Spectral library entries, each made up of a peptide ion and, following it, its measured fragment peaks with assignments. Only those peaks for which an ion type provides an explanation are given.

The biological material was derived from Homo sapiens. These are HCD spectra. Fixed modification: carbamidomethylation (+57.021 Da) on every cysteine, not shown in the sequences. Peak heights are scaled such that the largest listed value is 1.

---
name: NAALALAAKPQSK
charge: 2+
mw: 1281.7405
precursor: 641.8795
ms2:
  459.257: 1.000  # y(4)+
  257.125: 0.895  # b(3)+
  913.546: 0.788  # y(9)+
  186.088: 0.656  # b(2)+
  842.510: 0.601  # y(8)+
  729.426: 0.594  # y(7)+
  1026.631: 0.353  # y(10)+
  129.103: 0.346  # y(1)-H2O+
  658.388: 0.313  # y(6)+
  441.246: 0.298  # b(5)+
  370.209: 0.255  # b(4)+
  158.093: 0.209  # a(2)+
  424.220: 0.208  # b(5)-NH3+
  587.352: 0.205  # y(5)+
  229.130: 0.193  # a(3)+
  256.166: 0.187  # int. AAL
  226.119: 0.152  # int. PQ
  327.204: 0.136  # int. AALA
  1097.673: 0.131  # y(11)+
  240.099: 0.122  # b(3)-NH3+
  234.145: 0.115  # y(2)+
  147.113: 0.113  # y(1)+
  513.820: 0.109  # y(10)++
  549.337: 0.104  # y(11)++
  185.129: 0.092  # int. AL
  554.330: 0.080  # b(6)+
  130.086: 0.072  # y(1)-NH3+
  157.134: 0.069  # int. AL-CO
Estimated confidence: 0.99

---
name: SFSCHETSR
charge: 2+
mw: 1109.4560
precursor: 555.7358
ms2:
  207.113: 1.000  # a(2)+
  876.363: 0.805  # y(7)+
  629.301: 0.494  # y(5)+
  438.686: 0.324  # y(7)++
  789.330: 0.303  # y(6)+
  492.242: 0.294  # y(4)+
  315.154: 0.260  # y(5)++
  235.108: 0.245  # b(2)+
  120.081: 0.196  # immonium F
  363.199: 0.183  # y(3)+
  110.072: 0.164  # immonium H
  395.169: 0.155  # y(6)++
  512.219: 0.140  # y(8)++
  175.119: 0.113  # y(1)+
  429.680: 0.085  # y(7)-H2O++
  858.348: 0.061  # y(7)-H2O+
  133.043: 0.053  # immonium C(cam)
  322.140: 0.053  # b(3)+
  262.152: 0.050  # y(2)+
Estimated confidence: 0.99